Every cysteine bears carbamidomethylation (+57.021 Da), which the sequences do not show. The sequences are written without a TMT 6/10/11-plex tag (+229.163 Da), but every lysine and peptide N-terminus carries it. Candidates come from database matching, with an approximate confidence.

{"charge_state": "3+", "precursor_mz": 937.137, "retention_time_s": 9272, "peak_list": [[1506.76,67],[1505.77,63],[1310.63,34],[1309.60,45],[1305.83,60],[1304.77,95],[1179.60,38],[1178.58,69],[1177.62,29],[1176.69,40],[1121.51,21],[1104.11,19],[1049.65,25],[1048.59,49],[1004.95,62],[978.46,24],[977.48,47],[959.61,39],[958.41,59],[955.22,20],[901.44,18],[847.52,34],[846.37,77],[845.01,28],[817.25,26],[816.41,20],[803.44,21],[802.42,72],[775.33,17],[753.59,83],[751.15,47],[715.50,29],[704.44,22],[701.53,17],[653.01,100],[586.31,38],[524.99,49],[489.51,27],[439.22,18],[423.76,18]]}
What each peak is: 423.76 = b6++ | 439.22 = y3+ | 489.51 = b7++ | 586.31 = y4+ | 701.53 = b11++ | 704.44 = b4+ | 715.50 = y5+ | 751.15 = b12++ | 753.59 = y13++ | 802.42 = y6+ | 803.44 = y6+ isotope | 816.41 = b13++ | 817.25 = y14++ | 845.01 = b14++ | 901.44 = y7+ | 955.22 = b16++ | 958.41 = y8+ | 977.48 = b7+ | 978.46 = b7+ isotope | 1004.95 = b17++ | 1048.59 = b8+ | 1049.65 = b8+ isotope | 1121.51 = y9+ | 1176.69 = b9+ | 1177.62 = b9+ isotope | 1178.58 = y10+ | 1179.60 = y10+ isotope | 1304.77 = b10+ | 1305.83 = b10+ isotope | 1309.60 = y11+ | 1310.63 = y11+ isotope | 1505.77 = y13+ | 1506.76 = y13+ isotope
Potential peptides:
1. LFVDAAMAQQPVMGYGVSEFTYR	confident, 99%
Chemical formula: C125[13C]4H194N29[15N]O36S2
Monoisotopic mass: 2808.3818 Da
Residues whose order the peaks leave open: L1-D4, T21-R23

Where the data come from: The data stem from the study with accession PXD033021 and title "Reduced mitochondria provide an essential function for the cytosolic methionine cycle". Organism(s): Paratrimastix pyriformis. Sample details: material: cells; tmt channels: differential centrifugation subcellular fractions (LOPIT). Proteolytic enzyme: trypsin. Instrument = Orbitrap Fusion; fragmentation = CID. Fragment masses are of low resolution, good to about 0.5 m/z.